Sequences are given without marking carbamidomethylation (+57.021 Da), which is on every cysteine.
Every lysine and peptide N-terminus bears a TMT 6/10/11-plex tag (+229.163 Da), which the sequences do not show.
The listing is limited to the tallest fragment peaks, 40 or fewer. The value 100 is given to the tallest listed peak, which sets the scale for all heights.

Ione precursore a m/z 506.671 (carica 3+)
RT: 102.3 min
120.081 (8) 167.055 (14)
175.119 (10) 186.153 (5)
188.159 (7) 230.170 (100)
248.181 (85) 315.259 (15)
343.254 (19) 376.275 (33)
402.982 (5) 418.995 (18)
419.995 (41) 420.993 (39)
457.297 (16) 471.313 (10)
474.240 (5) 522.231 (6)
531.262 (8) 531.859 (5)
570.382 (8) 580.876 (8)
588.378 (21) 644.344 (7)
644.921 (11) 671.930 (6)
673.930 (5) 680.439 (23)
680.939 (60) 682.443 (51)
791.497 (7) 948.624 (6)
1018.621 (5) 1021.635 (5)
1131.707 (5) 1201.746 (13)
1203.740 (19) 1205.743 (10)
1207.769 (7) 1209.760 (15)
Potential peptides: {"INLSQKK": "good, 95%"}
PTMs: only the fixed ones
Formula: C60[13C]12H127N14[15N]3O17
Monoisotopic mass: 1516.9909 Da
Share of listed intensity explained: 29%
Bonds covered: 4 of 6
Residues the ladder does not order: S4-K6
Ions assigned: 230.170 cleaved tag | 315.259 a1+ | 343.254 b1+ | 376.275 y1+ | 457.297 b2+ | 570.382 b3+ | 588.378 y6++ | 948.624 y4+

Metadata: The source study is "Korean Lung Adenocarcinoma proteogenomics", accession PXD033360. Material from Homo sapiens was analysed. Experimental condition: material: lung tissue; clinical group: never-smoker lung adenocarcinoma without EGFR or ALK alteration; extract: tryptic peptides, high-pH reversed-phase fraction, global proteome; fraction: 5. Digestion protease: trypsin. Mass spectrometer: Q Exactive. Fragmentation method: HCD.